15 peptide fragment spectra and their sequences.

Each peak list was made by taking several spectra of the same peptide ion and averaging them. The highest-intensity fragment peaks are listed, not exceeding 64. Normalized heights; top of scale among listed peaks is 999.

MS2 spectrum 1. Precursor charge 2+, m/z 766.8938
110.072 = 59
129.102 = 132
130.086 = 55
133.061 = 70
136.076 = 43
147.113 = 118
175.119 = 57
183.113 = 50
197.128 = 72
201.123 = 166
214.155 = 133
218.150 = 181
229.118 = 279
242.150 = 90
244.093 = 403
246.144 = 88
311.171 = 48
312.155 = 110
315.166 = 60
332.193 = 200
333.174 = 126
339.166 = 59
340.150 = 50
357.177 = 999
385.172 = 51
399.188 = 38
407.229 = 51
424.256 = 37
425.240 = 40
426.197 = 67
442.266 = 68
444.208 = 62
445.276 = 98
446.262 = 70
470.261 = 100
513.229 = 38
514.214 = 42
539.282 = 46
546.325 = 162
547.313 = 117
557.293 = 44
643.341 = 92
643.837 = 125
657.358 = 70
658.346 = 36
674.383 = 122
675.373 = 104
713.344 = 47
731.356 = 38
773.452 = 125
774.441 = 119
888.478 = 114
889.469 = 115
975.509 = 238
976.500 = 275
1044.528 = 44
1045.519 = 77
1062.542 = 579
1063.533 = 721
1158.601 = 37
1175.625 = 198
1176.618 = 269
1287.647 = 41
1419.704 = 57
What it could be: {"IDQLSSDVQ(deam)TLNAK": "high, 95%"}
Bonds covered: 13 of 13
Identified fragments:
ion	m/z
y1	147.113
y2	218.150
y3	332.193
y4	445.276
y5	546.325
y6	675.373
y7	774.441
y8	889.469
y9	976.500
y10	1063.533
y11	1176.618
y13	1419.704
b2	229.118
b3	357.177
b4	470.261
b5	557.293
y1-H2O	129.102
y1-NH3	130.086
y3-NH3	315.166
y6-H2O	657.358
y6-NH3	658.346
y10-H2O	1045.519
y11-H2O	1158.601
y12-NH3	1287.647
y12-H2O^2	643.837
b3-H2O	339.166
b3-NH3	340.150
b5-H2O	539.282
a2	201.123
a4	442.266
int. QL-CO	214.155
int. QL	242.150
int. DQ	244.093
int. DQLS	444.208

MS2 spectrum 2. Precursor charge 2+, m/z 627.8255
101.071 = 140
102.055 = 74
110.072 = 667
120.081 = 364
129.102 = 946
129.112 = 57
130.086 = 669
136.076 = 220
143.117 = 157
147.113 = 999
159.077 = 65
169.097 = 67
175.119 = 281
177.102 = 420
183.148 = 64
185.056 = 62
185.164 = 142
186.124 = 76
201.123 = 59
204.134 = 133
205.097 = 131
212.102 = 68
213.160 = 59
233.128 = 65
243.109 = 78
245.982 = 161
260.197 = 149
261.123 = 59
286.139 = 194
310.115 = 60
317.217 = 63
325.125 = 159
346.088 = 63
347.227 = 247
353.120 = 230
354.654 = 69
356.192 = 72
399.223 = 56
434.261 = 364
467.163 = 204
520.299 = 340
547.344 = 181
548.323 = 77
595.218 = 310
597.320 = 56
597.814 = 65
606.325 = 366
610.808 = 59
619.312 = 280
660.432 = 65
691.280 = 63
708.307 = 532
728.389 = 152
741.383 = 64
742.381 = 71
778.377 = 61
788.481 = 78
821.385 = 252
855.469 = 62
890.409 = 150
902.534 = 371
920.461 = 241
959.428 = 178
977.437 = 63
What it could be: {"(carb)-GDHNQLISSIK": "very high, 99%"}
Bonds covered: 9 of 10
Identified fragments:
ion	m/z
y1	147.113
y2	260.197
y3	347.227
y4	434.261
y5	547.344
y6	660.432
y7	788.481
y8	902.534
y9^2	520.299
b3	353.120
b4	467.163
b5	595.218
b6	708.307
b6^2	354.654
b7	821.385
y1-H2O	129.102
y1-NH3	130.086
b6-NH3	691.280
b8-H2O	890.409
b9-H2O	977.437
a3	325.125
precursor-NH3^2	619.312
int. IS	201.123
int. NQ	243.109
int. NQL	356.192
Imm-Q	101.071
Imm-H	110.072

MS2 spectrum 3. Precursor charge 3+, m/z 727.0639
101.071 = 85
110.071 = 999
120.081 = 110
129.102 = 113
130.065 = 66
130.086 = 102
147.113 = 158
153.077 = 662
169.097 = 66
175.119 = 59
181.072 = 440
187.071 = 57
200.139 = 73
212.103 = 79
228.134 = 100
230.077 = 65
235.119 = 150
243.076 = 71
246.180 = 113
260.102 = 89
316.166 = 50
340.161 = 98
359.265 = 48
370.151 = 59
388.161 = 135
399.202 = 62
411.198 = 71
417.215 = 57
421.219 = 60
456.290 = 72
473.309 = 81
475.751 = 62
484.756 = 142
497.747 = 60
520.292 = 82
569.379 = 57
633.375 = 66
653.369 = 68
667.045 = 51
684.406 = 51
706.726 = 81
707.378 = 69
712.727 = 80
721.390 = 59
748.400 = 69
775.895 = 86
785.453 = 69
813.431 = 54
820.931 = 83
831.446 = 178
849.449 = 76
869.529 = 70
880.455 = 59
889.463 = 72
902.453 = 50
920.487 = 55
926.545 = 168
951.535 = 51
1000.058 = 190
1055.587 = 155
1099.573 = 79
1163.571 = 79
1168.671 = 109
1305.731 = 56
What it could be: {"(carb)-HPNQALGLHLEGPWLNLVK": "very high, 99%"}
Bonds covered: 11 of 18
Identified fragments:
ion	m/z
y1	147.113
y2	246.180
y3	359.265
y4	473.309
y7	869.529
y8	926.545
y9	1055.587
y10	1168.671
y11	1305.731
y11^2	653.369
y17^2	951.535
y18^2	1000.058
y18^3	667.045
b1	181.072
y1-H2O	129.102
y1-NH3	130.086
b9-NH3^2	497.747
b16-NH3^2	902.453
a1	153.077
precursor-NH3^3	721.390
int. EG	187.071
int. LN-CO	200.139
int. PN	212.103
int. LN	228.134
int. PNQ	340.161
int. PNQA	411.198
Imm-Q	101.071
Imm-H	110.071

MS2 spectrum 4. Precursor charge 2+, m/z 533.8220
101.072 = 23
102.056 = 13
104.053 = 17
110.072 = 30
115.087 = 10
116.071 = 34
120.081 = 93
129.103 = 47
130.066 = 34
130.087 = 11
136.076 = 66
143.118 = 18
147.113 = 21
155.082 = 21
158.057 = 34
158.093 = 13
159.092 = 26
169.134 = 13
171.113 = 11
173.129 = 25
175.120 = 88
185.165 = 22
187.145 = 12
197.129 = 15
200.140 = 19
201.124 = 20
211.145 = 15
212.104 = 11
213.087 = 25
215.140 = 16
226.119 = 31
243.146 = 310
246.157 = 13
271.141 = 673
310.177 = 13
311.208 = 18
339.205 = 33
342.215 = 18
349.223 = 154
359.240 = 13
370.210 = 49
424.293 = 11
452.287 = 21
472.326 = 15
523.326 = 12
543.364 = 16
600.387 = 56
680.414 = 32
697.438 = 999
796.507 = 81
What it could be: {"(carb)-GGLVPGALLAR": "very high, 99%"}
Bonds covered: 9 of 10
Identified fragments:
ion	m/z
y1	175.120
y2	246.157
y3	359.240
y4	472.326
y5	543.364
y6	600.387
y7	697.438
y7^2	349.223
y8	796.507
b2	158.057
b3	271.141
b4	370.210
y1-NH3	158.093
y3-NH3	342.215
y7-NH3	680.414
a3	243.146
int. GL-CO	143.118
int. PG	155.082
int. VP-CO	169.134
int. GL	171.113
int. VP	197.129
int. PGA	226.119
int. PGAL	339.205
int. PGALL	452.287
int. PGALLA	523.326

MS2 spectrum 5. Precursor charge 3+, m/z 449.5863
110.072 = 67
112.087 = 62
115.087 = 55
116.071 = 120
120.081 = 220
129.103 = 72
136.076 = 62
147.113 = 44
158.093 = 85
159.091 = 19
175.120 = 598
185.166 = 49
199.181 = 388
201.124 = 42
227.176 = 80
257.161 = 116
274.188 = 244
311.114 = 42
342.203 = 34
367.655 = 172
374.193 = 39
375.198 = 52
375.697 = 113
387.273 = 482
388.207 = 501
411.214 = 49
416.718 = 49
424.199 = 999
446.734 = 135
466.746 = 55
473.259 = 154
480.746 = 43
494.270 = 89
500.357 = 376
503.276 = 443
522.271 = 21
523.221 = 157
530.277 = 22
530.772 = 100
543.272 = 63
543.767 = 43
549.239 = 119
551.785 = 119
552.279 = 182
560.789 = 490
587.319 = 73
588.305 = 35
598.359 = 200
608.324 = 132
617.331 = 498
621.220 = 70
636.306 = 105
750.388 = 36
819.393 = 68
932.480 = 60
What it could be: {"LLDLAAPDIIVR plus a potassium ion in place of a proton (+37.956 Da), site not determined": "very high, 99%"}
Identified fragments:
ion	m/z
y1	175.120
y2	274.188
y3	387.273
y4	500.357
y6	750.388
y6^2	375.697
y7^2	411.214
y8^2	446.734
y9^2	503.276
y10^2	560.789
y10^3	374.193
y11^2	617.331
b2	227.176
b3	342.203
y1-NH3	158.093
y2-NH3	257.161
y5-NH3	636.306
y9-H2O^2	494.270
y10-H2O^2	551.785
y10-NH3^2	552.279
y11-H2O^2	608.324
a2	199.181
Imm-R-NH3	112.087

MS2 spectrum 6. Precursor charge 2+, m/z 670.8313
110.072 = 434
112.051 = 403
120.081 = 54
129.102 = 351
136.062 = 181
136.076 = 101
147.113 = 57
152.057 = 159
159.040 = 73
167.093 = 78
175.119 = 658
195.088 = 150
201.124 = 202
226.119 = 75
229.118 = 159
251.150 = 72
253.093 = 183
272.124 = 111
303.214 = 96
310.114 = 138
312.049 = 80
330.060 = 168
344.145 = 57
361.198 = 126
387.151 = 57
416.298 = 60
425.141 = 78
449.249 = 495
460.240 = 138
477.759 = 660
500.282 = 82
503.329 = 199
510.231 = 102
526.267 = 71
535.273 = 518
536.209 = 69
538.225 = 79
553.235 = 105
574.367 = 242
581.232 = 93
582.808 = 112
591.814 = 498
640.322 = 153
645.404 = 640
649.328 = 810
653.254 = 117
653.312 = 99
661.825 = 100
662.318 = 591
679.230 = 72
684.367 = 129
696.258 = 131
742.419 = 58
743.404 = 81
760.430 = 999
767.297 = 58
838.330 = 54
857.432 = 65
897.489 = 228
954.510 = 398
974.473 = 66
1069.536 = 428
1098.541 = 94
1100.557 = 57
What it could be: {"(carb)-DIDGHDAASIKR": "very high, 99%"}
Bonds covered: 11 of 11
Identified fragments:
ion	m/z
y1	175.119
y2	303.214
y3	416.298
y4	503.329
y5	574.367
y6	645.404
y7	760.430
y8	897.489
y8^2	449.249
y9	954.510
y9^2	477.759
y10	1069.536
y10^2	535.273
y11^2	591.814
b1	159.040
b2	272.124
b3	387.151
b5	581.232
b6	696.258
b7	767.297
b8	838.330
y7-H2O	742.419
y7-NH3	743.404
y10-H2O^2	526.267
y11-H2O^2	582.808
a5	553.235
precursor-H2O^2	661.825
precursor-NH3^2	662.318
int. GH-CO	167.093
int. GH	195.088
int. SI	201.124
int. ID	229.118
int. HD	253.093
int. DGH	310.114
int. DGHD	425.141
Imm-H	110.072

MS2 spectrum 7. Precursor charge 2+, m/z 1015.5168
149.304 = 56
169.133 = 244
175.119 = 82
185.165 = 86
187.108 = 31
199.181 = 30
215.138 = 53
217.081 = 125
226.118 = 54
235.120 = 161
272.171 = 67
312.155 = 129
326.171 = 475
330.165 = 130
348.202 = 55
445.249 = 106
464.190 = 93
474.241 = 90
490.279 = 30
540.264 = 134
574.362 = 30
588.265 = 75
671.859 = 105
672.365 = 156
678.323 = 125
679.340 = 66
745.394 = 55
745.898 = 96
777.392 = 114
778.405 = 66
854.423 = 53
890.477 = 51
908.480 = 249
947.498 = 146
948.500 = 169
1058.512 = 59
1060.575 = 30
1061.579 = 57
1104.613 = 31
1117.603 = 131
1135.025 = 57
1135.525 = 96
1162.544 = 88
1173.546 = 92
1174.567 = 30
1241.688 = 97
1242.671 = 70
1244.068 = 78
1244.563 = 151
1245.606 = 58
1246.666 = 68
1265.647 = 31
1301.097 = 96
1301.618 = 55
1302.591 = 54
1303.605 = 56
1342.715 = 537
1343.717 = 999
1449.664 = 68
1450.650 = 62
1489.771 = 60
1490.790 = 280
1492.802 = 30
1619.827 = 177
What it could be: {"DVPVEFPQ(deam)GLGLVTIC(cam)ER": "very high, 99%"}
Bonds covered: 14 of 17
Identified fragments:
ion	m/z
y1	175.119
y3	464.190
y5	678.323
y6	777.392
y7	890.477
y8	947.498
y9	1060.575
y10	1117.603
y11	1246.666
y12	1343.717
y12^2	672.365
y13	1490.790
y13^2	745.898
y14	1619.827
y16^2	908.480
b3	312.155
b5	540.264
a2	187.108
int. TI	215.138
int. PVE	326.171
int. VTIC(cam)	474.241
y6 isotope	778.405
y8 isotope	948.500

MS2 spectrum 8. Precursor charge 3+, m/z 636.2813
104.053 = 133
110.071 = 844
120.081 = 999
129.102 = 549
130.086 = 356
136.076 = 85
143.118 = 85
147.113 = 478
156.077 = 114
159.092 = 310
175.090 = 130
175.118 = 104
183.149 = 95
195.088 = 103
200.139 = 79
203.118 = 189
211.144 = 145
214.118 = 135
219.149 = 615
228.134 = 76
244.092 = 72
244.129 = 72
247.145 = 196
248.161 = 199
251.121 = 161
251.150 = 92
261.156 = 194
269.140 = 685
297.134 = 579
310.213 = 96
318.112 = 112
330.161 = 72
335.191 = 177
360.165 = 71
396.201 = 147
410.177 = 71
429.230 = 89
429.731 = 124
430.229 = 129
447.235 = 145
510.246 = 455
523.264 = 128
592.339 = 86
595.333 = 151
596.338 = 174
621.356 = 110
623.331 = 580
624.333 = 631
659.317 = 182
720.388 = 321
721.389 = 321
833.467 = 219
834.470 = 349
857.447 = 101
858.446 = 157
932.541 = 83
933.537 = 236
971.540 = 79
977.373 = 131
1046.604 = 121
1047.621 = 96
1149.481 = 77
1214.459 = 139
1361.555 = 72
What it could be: {"VFMADFEDSLAPDWNK plus a sodium ion in place of a proton (+21.982 Da), site not determined": "high, 90%"}
Identified fragments:
ion	m/z
y1	147.113
y2	261.156
y3	447.235
y5	659.317
y5^2	330.161
b2	247.145
b8	977.373
y1-H2O	129.102
y1-NH3	130.086
y2-NH3	244.129
y3-H2O	429.230
a2	219.149
int. MAD	318.112
Imm-M	104.053
Imm-F	120.081
Imm-W	159.092

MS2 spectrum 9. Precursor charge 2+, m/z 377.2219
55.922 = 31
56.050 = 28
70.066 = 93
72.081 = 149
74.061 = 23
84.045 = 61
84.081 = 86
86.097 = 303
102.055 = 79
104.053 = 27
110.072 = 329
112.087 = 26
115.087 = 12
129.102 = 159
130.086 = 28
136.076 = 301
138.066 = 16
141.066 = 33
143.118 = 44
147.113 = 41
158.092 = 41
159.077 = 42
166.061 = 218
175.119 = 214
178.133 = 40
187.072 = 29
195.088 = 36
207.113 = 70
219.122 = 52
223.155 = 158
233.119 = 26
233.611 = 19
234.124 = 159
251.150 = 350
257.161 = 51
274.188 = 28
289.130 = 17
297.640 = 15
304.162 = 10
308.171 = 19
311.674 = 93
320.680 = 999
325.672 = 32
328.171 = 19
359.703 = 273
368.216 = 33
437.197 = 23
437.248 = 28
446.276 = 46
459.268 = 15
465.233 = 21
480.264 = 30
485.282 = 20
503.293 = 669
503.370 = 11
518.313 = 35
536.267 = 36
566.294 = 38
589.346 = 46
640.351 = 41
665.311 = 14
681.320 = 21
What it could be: {"LHGTAVR": "very high, 98%"}
Bonds covered: 5 of 6
Identified fragments:
ion	m/z
y1	175.119
y2	274.188
y4	446.276
y5	503.293
y6	640.351
y6^2	320.680
b2	251.150
b3	308.171
y1-NH3	158.092
y2-NH3	257.161
y5-H2O	485.282
y6-H2O^2	311.674
a2	223.155
precursor-H2O^2	368.216
int. GT-H2O	141.066
int. GT	159.077
int. HG	195.088
Imm-V	72.081
Imm-T	74.061
Imm-L/I	86.097
Imm-H	110.072
Imm-R-NH3	112.087

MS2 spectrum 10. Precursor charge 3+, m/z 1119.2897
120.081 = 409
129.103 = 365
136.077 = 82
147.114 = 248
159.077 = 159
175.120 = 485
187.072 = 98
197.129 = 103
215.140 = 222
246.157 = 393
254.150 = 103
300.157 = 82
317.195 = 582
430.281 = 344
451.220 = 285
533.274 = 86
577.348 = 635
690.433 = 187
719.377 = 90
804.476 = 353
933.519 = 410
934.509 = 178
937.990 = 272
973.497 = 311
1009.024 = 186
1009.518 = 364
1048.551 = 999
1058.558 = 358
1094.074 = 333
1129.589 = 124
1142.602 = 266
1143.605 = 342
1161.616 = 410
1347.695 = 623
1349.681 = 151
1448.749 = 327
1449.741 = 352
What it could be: {"LLAQKLKDMALEDVLIITGELDENLFLAAR": "high, 90%"}
Bonds covered: 11 of 29
Identified fragments:
ion	m/z
y1	175.120
y2	246.157
y3	317.195
y4	430.281
y5	577.348
y6	690.433
y7	804.476
y8	933.519
y9	1048.551
y12	1347.695
y13	1448.749
int. TG	159.077
int. GE	187.072
int. IT-H2O	197.129
int. IT	215.140
int. GEL	300.157
Imm-F	120.081
y8 isotope	934.509
y13 isotope	1449.741

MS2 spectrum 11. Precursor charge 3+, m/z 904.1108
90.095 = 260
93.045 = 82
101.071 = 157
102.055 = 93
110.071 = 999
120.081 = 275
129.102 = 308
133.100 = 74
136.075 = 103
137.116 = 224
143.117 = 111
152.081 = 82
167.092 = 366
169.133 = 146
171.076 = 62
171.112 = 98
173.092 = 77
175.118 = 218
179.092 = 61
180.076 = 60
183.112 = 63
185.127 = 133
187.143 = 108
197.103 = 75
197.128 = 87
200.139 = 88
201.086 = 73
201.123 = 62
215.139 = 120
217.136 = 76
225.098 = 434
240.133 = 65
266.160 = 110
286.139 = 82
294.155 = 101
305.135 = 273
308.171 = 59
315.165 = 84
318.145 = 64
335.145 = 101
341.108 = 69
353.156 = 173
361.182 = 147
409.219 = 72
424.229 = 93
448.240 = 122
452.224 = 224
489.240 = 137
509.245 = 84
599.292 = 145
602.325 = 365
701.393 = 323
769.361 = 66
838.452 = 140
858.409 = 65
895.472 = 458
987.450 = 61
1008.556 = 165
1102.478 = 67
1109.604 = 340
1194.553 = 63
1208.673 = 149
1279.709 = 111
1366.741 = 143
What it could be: {"HSQVFSTAEDNQSAVTIH(cam)VLQGER": "very high, 99%"}
Bonds covered: 18 of 23
Identified fragments:
ion	m/z
y1	175.118
y3	361.182
y4	489.240
y5	602.325
y6	701.393
y7	895.472
y7^2	448.240
y8	1008.556
y9	1109.604
y10	1208.673
y11	1279.709
y12	1366.741
b2	225.098
b3	353.156
b4	452.224
b5	599.292
b8	858.409
b9	987.450
b10	1102.478
b3-H2O	335.145
b7-H2O	769.361
a2	197.103
a4	424.229
int. AV-CO	143.117
int. AV	171.112
int. TA	173.092
int. VT-H2O	183.112
int. TI-CO	187.143
int. TI-H2O	197.128
int. AE	201.086
int. VT	201.123
int. TI	215.139
int. H(cam)V-CO	266.160
int. H(cam)V	294.155
int. IH(cam)	308.171
int. SQV	315.165
int. TIH(cam)	409.219
Imm-Q	101.071
Imm-E	102.055
Imm-H	110.071
Imm-F	120.081

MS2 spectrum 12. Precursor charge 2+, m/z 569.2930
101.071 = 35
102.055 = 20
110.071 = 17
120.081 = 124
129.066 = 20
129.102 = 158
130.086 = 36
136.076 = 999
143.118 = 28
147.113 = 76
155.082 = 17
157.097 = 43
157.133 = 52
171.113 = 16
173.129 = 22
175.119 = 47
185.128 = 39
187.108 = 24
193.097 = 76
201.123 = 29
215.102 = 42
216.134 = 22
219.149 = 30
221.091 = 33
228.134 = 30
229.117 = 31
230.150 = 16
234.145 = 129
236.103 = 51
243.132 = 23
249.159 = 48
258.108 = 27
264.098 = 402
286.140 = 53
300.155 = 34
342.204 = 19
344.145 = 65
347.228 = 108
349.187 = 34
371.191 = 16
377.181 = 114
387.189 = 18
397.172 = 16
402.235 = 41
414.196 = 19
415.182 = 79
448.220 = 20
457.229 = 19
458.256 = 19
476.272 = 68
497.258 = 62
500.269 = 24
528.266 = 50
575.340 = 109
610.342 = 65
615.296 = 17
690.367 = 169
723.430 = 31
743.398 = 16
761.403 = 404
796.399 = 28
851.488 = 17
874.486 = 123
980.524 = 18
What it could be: {"(carb)-GYLADVELSK": "very high, 99%"}
Bonds covered: 8 of 9
Identified fragments:
ion	m/z
y1	147.113
y2	234.145
y3	347.228
y4	476.272
y5	575.340
y6	690.367
y7	761.403
y8	874.486
b2	264.098
b3	377.181
b4	448.220
y1-H2O	129.102
y1-NH3	130.086
y2-H2O	216.134
y4-H2O	458.256
y7-H2O	743.398
a2	236.103
a3	349.187
int. LA-CO	157.133
int. LS-CO	173.129
int. LA	185.128
int. DV-CO	187.108
int. LS	201.123
int. DV	215.102
int. VE	229.117
int. EL	243.132
int. ADV	286.140
int. LAD	300.155
int. VEL	342.204
int. DVE	344.145
int. ADVE	415.182
int. DVEL	457.229
Imm-E	102.055
Imm-Y	136.076

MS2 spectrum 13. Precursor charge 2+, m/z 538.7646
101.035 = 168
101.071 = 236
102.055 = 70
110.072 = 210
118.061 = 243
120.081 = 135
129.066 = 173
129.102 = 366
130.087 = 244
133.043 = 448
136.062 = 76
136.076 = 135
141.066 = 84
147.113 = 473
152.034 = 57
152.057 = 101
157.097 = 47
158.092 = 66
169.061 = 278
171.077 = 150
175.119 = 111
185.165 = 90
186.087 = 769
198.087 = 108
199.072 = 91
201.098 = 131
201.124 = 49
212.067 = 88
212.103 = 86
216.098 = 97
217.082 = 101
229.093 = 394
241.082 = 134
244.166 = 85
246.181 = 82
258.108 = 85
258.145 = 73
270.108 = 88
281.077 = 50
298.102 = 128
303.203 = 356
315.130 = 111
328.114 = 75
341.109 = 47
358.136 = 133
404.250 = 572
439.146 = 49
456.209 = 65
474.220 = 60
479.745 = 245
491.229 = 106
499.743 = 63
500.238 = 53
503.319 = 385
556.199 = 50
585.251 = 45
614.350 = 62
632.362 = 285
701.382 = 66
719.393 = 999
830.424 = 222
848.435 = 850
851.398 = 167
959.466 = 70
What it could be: {"(carb)-GQESEVTGVK": "very high, 99%"}
Bonds covered: 9 of 9
Identified fragments:
ion	m/z
y1	147.113
y2	246.181
y3	303.203
y4	404.250
y5	503.319
y6	632.362
y7	719.393
y8	848.435
b1	101.035
b2	229.093
b3	358.136
y1-H2O	129.102
y1-NH3	130.087
y6-H2O	614.350
y7-H2O	701.382
y8-H2O	830.424
y9-NH3	959.466
y9-H2O^2	479.745
b2-NH3	212.067
b3-NH3	341.109
b5-H2O	556.199
a2	201.098
int. GV	157.097
int. ES-H2O	199.072
int. VT	201.124
int. ES	217.082
int. QE	258.108
int. VTG	258.145
Imm-Q	101.071
Imm-E	102.055

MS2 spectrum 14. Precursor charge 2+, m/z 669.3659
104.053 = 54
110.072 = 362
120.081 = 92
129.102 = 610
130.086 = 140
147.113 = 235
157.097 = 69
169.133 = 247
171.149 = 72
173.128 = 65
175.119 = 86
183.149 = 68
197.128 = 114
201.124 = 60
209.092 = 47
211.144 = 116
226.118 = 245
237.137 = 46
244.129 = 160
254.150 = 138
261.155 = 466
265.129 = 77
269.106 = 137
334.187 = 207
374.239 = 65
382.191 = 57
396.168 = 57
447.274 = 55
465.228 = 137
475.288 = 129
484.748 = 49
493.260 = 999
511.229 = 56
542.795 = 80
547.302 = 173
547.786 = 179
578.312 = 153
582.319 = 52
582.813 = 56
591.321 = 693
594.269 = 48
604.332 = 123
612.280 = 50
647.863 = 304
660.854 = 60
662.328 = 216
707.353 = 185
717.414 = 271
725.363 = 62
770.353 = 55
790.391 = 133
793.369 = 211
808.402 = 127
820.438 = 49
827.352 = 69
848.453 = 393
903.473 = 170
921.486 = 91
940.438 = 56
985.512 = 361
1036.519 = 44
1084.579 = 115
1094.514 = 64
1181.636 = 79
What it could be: {"(carb)-IPVHMIETINK": "very high, 99%"}
Bonds covered: 10 of 10
Identified fragments:
ion	m/z
y1	147.113
y2	261.155
y3	374.239
y4	475.288
y5	604.332
y6	717.414
y7	848.453
y8	985.512
y8^2	493.260
y9	1084.579
y9^2	542.795
y10	1181.636
y10^2	591.321
b1	157.097
b2	254.150
y1-NH3	130.086
y2-NH3	244.129
y8-NH3^2	484.748
y10-H2O^2	582.319
y10-NH3^2	582.813
a1	129.102
precursor-NH3^2	660.854
int. PV-CO	169.133
int. PV	197.128
int. VH	237.137
int. HM	269.106
int. PVH	334.187
int. HMI	382.191
int. PVHM	465.228
int. HMIE	511.229
int. PVHMI	578.312
int. PVHMIE	707.353
Imm-M	104.053
Imm-H	110.072

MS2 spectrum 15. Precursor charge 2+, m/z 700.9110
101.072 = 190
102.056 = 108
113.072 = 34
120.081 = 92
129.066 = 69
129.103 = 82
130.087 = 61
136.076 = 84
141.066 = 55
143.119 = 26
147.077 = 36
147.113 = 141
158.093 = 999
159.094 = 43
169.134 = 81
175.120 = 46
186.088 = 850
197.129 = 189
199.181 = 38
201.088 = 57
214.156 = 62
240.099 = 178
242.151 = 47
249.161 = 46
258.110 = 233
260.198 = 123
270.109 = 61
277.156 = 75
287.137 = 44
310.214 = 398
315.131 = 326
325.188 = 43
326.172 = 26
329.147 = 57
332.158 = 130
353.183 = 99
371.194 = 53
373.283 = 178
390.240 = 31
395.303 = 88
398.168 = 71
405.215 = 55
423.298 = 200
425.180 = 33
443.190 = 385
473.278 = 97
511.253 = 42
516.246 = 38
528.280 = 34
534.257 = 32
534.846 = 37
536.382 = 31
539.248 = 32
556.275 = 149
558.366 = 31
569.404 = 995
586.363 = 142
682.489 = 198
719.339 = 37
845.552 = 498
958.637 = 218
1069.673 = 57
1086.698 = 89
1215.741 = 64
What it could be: {"(cam)-GAEQIYIPVLIK": "very high, 99%"}
Bonds covered: 9 of 11
Identified fragments:
ion	m/z
y1	147.113
y2	260.198
y3	373.283
y5	569.404
y6	682.489
y7	845.552
y8	958.637
y9	1086.698
y10	1215.741
b2	186.088
b3	315.131
b4	443.190
b5	556.275
b6	719.339
y1-H2O	129.103
y1-NH3	130.087
y9-NH3	1069.673
b4-H2O	425.180
b5-NH3	539.248
a2	158.093
a3	287.137
a5	528.280
int. PV-CO	169.134
int. PV	197.129
int. AE	201.088
int. QI-CO	214.156
int. EQ-H2O	240.099
int. QI	242.151
int. IY-CO	249.161
int. EQ	258.110
int. IY	277.156
int. IPV	310.214
int. AEQ	329.147
int. EQI-H2O	353.183
int. EQI	371.194
int. IYI	390.240
int. QIY	405.215
int. IPVL	423.298
int. YIPV	473.278
int. EQIY	534.257
Imm-Q	101.072
Imm-E	102.056
Imm-Y	136.076
a2 isotope	159.094

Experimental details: Species of origin: Escherichia coli. Fragmentation: HCD.